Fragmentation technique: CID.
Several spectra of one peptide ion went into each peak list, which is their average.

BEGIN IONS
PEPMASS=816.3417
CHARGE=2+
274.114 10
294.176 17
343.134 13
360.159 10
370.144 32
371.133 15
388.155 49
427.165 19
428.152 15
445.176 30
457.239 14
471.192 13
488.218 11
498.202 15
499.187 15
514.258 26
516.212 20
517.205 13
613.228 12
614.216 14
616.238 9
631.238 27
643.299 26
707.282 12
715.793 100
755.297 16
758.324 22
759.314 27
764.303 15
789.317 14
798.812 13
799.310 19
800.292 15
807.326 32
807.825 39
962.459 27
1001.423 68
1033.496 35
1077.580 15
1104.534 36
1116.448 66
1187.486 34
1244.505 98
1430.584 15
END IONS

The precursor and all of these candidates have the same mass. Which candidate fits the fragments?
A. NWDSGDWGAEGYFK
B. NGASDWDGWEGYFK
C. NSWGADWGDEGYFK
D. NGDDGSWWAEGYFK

C; NSWGADWGDEGYFK.

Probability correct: 99%
Interpreted peaks:
294.176 → y2
457.239 → y3
514.258 → y4
643.299 → y5
758.324 → y6
1001.423 → y8
1116.448 → y9
1187.486 → y10
1244.505 → y11
1430.584 → y12
715.793 → y12(2+)
759.314 → y13(2+)
388.155 → b3
445.176 → b4
516.212 → b5
631.238 → b6
707.282 → y12-17(2+)
370.144 → b3-18
371.133 → b3-17
427.165 → b4-18
428.152 → b4-17
498.202 → b5-18
499.187 → b5-17
613.228 → b6-18
614.216 → b6-17
799.310 → b7-18
800.292 → b7-17
360.159 → a3
488.218 → a5
807.326 → parent-18(2+)
807.825 → parent-17(2+)
274.114 → int. SW